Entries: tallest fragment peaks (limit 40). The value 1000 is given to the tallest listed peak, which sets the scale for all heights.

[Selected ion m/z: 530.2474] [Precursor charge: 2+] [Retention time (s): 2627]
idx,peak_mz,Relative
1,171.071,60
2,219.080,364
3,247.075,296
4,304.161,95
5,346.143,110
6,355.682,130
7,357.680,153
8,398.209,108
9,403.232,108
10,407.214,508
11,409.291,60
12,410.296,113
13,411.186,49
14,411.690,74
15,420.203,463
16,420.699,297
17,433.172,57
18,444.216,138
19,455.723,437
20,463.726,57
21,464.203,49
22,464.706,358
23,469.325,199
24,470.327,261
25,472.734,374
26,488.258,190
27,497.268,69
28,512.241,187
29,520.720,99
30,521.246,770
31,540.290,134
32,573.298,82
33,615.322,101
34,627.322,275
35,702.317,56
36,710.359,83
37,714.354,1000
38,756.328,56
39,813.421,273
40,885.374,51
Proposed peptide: DMVSSHVER
P(correct): 0.99
Molecular formula: C42H70N14O16S
Error: -1.2 ppm
Bonds covered: 8 of 8
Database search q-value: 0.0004
Protein's organism: Homo sapiens
Neutral mass: 1058.480 Da
Residues the ladder does not order: none
Peaks accounted for:
304.16,y2
403.23,y3
540.29,y4
627.32,y5
714.35,y6
357.68,y6(2+)
813.42,y7
407.21,y7(2+)
472.73,y8(2+)
247.08,b2
346.14,b3
433.17,b4
756.33,b7
885.37,b8
398.21,y7-H2O(2+)
463.73,y8-H2O(2+)
219.08,a2
521.25,precursor-H2O(2+)

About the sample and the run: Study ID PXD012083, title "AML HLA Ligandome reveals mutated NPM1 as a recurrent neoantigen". Sample species: Homo sapiens. Conditions of this sample: material: peripheral blood mononuclear cells; clinical group: acute myeloid leukemia; extract: HLA-bound peptides (immunoprecipitation). Digestion protocol: none (no protease). These are CID spectra.